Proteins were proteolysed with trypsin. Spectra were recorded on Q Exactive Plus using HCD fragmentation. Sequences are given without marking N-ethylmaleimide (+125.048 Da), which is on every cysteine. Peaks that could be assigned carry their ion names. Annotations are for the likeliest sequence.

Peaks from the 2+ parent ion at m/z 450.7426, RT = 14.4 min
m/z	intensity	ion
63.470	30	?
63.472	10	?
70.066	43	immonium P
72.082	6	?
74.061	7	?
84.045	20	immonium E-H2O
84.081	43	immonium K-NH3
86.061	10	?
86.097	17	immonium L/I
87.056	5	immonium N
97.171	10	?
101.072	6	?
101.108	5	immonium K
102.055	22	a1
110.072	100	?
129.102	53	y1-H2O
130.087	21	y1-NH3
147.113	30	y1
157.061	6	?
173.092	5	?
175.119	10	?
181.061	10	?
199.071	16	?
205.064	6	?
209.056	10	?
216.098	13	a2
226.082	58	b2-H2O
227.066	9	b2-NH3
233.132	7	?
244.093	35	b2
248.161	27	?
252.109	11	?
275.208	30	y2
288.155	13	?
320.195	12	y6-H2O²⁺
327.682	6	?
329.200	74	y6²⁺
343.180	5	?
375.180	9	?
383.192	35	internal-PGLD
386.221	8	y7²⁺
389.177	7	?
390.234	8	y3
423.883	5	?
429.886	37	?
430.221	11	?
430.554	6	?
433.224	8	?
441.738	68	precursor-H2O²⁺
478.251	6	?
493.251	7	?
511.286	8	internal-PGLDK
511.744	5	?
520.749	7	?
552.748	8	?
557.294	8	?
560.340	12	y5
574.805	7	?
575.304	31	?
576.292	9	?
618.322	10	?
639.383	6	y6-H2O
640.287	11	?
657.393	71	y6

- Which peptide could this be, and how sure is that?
  ENPGLDKK - secure
Apparently also in the isolation window: HNQIM[Oxidation]HPTETK, 3+, precursor 451.22. Ions: 248.161 = y2, 252.109 = b2, 478.251 = y4, 493.251 = b4, 575.304 = y5, 640.287 = b5